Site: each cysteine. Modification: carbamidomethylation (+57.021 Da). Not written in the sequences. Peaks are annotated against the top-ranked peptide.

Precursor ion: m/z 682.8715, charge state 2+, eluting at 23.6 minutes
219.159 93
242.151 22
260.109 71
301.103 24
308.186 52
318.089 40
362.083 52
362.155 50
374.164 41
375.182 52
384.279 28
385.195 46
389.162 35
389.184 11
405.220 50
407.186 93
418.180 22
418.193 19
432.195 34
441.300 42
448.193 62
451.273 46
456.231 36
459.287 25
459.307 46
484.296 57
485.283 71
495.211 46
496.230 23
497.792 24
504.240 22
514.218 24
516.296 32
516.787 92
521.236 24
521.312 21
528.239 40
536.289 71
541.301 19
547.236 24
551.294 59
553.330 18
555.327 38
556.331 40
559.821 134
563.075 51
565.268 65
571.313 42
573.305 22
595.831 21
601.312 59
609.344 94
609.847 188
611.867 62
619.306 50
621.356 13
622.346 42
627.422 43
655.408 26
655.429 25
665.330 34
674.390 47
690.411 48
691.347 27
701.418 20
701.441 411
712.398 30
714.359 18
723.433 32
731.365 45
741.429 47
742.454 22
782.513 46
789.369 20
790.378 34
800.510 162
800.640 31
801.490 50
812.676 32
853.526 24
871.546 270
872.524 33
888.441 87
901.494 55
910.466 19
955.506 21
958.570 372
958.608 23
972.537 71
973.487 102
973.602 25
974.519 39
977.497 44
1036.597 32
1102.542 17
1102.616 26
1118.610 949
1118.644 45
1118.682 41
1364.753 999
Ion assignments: y7 701.441; y8 800.510; y9 871.546; y10 958.570; y11 1118.610; y12^2 609.344; b9 977.497; y11-NH3^2 551.294; b5-H2O 547.236; b8-H2O 888.441; b12-NH3^2 601.312; parent 1364.753; int AGL 242.151; int VCSA 418.180
Call: FVCSAVNKAGLAK
Estimated probability: 99%
PTMs: only the fixed ones
Molecular formula: C60H101N17O17S
Mass error: +0.2 ppm
Share of listed intensity explained: 49%
Bonds covered: 7 of 12
Residues the ladder does not order: N7-A9, G10-K13

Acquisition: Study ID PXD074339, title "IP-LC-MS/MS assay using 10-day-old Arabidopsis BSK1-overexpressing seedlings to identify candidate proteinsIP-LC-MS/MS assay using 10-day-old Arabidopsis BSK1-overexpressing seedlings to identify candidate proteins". Taxon: Arabidopsis thaliana. Recorded for this sample: material: seedlings; time: 10 days; extract: anti-GFP immunoprecipitation. Cleavage enzyme: trypsin. Acquisition details: instrument timsTOF Pro, fragmentation CID.